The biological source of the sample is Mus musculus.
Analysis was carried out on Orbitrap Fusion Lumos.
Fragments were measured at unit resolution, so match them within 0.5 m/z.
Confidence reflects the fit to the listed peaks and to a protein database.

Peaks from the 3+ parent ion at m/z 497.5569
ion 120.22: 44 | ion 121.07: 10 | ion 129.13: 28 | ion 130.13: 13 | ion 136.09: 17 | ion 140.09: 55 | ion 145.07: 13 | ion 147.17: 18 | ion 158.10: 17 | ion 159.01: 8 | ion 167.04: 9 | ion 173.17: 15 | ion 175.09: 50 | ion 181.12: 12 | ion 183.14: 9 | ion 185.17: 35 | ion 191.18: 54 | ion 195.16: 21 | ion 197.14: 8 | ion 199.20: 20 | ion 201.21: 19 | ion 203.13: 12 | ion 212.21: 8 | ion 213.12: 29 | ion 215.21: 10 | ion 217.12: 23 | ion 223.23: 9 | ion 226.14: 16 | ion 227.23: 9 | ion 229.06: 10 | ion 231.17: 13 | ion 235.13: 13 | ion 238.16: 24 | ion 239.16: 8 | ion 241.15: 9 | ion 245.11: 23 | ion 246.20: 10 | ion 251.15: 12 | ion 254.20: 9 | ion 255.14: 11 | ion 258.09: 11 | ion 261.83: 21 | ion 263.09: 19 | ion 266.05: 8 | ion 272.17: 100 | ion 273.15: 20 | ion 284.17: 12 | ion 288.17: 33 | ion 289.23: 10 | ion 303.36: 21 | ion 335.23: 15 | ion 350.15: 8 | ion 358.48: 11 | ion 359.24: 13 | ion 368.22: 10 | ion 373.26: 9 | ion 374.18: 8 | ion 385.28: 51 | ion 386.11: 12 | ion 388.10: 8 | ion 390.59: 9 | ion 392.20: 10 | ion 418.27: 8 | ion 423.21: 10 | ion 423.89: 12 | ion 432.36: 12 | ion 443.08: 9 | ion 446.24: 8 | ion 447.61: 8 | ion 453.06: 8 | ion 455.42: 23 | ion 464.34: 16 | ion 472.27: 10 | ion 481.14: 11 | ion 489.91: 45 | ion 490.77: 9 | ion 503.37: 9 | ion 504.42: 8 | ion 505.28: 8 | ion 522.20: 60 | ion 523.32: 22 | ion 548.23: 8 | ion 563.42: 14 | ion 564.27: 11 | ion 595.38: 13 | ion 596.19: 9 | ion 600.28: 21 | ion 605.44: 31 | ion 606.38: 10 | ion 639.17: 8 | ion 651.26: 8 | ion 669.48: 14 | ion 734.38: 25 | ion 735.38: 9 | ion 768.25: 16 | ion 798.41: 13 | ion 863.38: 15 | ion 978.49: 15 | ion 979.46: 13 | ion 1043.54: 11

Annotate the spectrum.
* 175.09 = y1+ +R
* 272.17 = y2+ +P
* 385.28 = y3+ +L
* 522.20 = y4+ +H
* 669.48 = y5+ +M(ox)
* 798.41 = y6+ +E
* 464.34 = y7++ +E
* 595.38 = y9++ +FD
* 231.17 = b2+ +ET
* 254.20 = y2-H2O+
* 203.13 = a2+
* 120.22 = F immonium
* 386.11 = y3+ 13C
* 523.32 = y4+ 13C

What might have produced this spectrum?
ETAFDEEM(ox)HLPR
Reliability: near certain, 99%